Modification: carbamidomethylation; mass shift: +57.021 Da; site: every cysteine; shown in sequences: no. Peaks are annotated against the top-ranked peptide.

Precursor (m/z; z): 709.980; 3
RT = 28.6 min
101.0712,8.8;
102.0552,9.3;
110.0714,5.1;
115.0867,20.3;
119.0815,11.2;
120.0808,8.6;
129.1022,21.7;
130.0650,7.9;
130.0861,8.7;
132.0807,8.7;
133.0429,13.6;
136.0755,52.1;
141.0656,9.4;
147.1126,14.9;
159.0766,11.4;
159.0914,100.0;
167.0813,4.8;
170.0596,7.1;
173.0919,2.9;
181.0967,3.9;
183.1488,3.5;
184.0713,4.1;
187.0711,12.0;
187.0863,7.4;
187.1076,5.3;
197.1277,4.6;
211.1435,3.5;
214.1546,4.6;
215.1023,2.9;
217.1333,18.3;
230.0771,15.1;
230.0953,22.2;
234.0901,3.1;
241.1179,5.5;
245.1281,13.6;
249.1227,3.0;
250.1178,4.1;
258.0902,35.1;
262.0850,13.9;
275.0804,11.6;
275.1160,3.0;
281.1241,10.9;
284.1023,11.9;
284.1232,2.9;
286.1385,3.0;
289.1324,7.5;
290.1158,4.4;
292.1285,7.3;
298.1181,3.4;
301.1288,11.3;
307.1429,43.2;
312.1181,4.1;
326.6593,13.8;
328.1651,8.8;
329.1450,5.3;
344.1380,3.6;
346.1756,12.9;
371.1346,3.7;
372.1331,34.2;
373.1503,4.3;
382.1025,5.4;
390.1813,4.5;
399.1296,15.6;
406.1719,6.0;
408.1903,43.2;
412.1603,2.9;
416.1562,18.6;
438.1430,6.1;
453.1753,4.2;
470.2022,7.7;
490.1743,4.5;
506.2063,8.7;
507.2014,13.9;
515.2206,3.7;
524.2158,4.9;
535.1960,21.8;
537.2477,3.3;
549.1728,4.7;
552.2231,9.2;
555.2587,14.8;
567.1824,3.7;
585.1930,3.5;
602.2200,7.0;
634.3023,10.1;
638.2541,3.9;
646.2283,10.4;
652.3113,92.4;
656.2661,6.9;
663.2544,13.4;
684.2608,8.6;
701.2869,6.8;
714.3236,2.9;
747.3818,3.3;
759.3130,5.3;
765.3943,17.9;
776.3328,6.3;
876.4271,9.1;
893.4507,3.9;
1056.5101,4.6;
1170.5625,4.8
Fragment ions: 147.1126: y1 +K; 307.1429: y2 +C; 408.1903: y3 +T; 555.2587: y4 +F; 652.3113: y5 +P; 326.6593: y5²⁺; 765.3943: y6 +L; 893.4507: y7 +Q; 1056.5101: y8 +Y; 1170.5625: y9 +N; 714.3236: y11²⁺ +PC; 187.0711: b2 +GE; 373.1503: b3 +W; 602.2200: b5 +ND; 701.2869: b6 +V; 129.1022: y1-H2O; 130.0861: y1-NH3; 289.1324: y2-H2O; 290.1158: y2-NH3; 390.1813: y3-H2O; 537.2477: y4-H2O; 634.3023: y5-H2O; 747.3818: y6-H2O; 876.4271: y7-NH3; 585.1930: b5-NH3; 684.2608: b6-NH3; 159.0766: a2; 183.1488: internal LP-CO; 187.1076: internal DV-CO; 197.1277: internal VP; 211.1435: internal LP; 215.1023: internal DV; 217.1333: internal PF-CO; 230.0771: internal ND; 230.0953: internal PC-CO; 234.0901: internal TC-CO; 245.1281: internal PF; 249.1227: internal FT; 258.0902: internal PC; 262.0850: internal TC; 275.0804: internal CN; 292.1285: internal YQ; 301.1288: internal WN; 328.1651: internal PFT-H2O; 329.1450: internal NDV; 346.1756: internal PFT; 372.1331: internal PCN; 406.1719: internal NYQ; 416.1562: internal WND; 438.1430: internal CNY; 506.2063: internal PFTC; 515.2206: internal WNDV; 535.1960: internal PCNY; 663.2544: internal PCNYQ; 776.3328: internal PCNYQL; 101.0712: Imm-Q; 102.0552: Imm-E; 120.0808: Imm-F; 133.0429: Imm-C(cam); 136.0755: Imm-Y; 159.0914: Imm-W
First choice: GEWNDVPCNYQLPFTCK
Probability correct: 99%
Other candidates: none in contention
Elemental formula: C94H134N24O29S2; Explained intensity: 78%; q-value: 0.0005; Source protein: Aggrecan core protein (ACAN, F7C3C6); Protein positions: 2560-2576; Measured neutral mass: 2126.918 Da; Order not shown by the fragments: G1-E2, N4-D5, P7-C8

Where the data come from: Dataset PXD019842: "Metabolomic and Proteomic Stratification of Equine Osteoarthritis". Biological source: Equus caballus. Experimental condition: material: synovial fluid; extract: ProteoMiner depleted. Protein cleavage by trypsin. Analysis was carried out on Q Exactive.